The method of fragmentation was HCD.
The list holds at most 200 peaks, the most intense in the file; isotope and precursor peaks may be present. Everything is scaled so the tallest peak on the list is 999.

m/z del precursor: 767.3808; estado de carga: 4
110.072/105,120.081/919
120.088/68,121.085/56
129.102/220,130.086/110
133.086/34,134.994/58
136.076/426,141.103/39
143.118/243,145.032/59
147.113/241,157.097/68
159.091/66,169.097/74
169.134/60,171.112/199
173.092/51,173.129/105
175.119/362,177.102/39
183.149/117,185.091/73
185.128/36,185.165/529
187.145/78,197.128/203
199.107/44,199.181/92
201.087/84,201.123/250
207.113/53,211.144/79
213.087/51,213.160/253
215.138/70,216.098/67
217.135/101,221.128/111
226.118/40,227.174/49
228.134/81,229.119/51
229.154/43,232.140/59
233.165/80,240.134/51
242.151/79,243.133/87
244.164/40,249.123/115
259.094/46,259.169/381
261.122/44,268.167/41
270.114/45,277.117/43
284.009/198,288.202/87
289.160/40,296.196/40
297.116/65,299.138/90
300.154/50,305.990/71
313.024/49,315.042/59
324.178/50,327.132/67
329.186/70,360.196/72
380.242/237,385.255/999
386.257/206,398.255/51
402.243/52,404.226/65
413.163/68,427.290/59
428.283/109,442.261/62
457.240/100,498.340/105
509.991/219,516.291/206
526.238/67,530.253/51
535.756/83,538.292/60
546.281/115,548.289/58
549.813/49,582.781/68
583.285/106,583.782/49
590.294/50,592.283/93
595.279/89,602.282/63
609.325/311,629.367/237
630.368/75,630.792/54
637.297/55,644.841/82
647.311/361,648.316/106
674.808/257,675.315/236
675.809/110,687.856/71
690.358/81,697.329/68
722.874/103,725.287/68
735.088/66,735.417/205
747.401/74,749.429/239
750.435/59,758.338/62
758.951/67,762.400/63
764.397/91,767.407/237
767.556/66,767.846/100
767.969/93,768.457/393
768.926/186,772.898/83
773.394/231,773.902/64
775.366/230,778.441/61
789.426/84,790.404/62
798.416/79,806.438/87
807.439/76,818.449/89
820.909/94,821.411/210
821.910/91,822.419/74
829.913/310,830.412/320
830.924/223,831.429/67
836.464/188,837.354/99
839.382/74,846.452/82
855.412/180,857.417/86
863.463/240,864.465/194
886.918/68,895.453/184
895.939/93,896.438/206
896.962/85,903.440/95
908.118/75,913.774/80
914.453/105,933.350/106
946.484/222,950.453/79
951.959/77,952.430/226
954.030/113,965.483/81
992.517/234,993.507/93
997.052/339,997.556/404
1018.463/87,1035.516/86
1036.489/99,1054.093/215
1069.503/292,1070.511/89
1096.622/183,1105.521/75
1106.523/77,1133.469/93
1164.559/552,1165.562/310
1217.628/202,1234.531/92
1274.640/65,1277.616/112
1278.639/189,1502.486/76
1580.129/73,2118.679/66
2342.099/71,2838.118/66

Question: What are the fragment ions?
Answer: [(385.255, "y3"), (120.081, "Imm-F"), (1164.559, "b11"), (185.165, "a2"), (175.119, "y1"), (830.412, "y14^2+ iso1"), (829.913, "y14^2+"), (1165.562, "b11 iso1"), (213.160, "b2"), (749.429, "y6"), (821.411, "y14-17^2+"), (386.257, "y3 iso1"), (836.464, "y7"), (895.453, "y15^2+"), (1096.622, "y9"), (1277.616, "b12"), (498.340, "y4"), (110.072, "Imm-H"), (903.440, "b17-18^2+"), (820.909, "y14-18^2+"), (821.910, "y14-17^2+ iso1"), (764.397, "y13-17^2+"), (818.449, "y7-18"), (288.202, "y2"), (1035.516, "b10"), (772.898, "y13^2+"), (913.774, "y24^3+"), (822.419, "y14-17^2+ iso2"), (839.382, "b16-17^2+"), (886.918, "y15-17^2+"), (582.781, "b11^2+"), (750.435, "y6 iso1"), (121.085, "Imm-F iso1"), (637.297, "int(PAHETT)")]

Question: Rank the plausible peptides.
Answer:
1. IVDPAHETTAELMNTAEM(+15.99)FLSNHIPLR (0.99)

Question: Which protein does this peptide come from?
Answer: UDP-glucose:glycoprotein glucosyltransferase 1 (UGGT1, Q9NYU2), residues 502 to 528.

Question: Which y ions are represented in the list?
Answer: y1, y2, y3, y4, y6, y7, y9, y13, y14, y15 and y24.

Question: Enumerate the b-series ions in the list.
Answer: b2, b10, b11 and b12.